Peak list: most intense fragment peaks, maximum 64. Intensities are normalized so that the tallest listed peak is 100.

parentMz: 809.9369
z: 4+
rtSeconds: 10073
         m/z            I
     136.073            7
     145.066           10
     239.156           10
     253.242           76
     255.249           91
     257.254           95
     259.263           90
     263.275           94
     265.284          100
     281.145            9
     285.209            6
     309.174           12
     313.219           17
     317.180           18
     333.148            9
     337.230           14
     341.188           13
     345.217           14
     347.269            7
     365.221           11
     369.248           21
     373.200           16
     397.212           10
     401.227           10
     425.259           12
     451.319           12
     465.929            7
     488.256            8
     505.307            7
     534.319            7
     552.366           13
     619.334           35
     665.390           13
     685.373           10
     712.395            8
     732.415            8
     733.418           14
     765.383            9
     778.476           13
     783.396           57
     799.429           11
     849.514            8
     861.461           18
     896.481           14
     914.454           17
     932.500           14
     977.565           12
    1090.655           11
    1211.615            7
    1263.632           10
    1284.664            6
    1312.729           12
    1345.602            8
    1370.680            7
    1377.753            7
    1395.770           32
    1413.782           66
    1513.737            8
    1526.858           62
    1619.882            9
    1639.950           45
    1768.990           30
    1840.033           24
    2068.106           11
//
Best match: [TMTpro]-K[TMTpro]DGSASGTTLLEALDC[Carbamidomethyl]ILPPTRPTD, probability 90%
Mods: a TMTpro tag on the N-terminus, a TMTpro tag on K1 and carbamidomethylation on C16
Molecular formula: C127[13C]14H236N32[15N]4O47S
Share of listed intensity explained: 25%
Cleavages seen: 9 of 24
Precursor neutral mass: 3235.718 Da
Peptide ends: one end was not made by the enzyme
Order not fixed by the main ion series: K1-A5, S6-T8, L14-I17, P19-D25
Marked peaks:
783.396 → y7
896.481 → y8
534.319 → b5^2+
1312.729 → b8
1413.782 → b9
1526.858 → b10
1639.950 → b11
1768.990 → b12
1840.033 → b13
765.383 → y7-H2O
1395.770 → b9-H2O

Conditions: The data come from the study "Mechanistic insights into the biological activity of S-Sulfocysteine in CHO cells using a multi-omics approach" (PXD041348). The sample is from Cricetulus griseus. Experimental condition: run type: fraction series; strain: CHO-K1 GS; material: cells; extract: tryptic peptides, high pH reversed-phase fraction; fraction: fraction 3. The proteins underwent trypsin digestion. Instrument used: timsTOF Pro.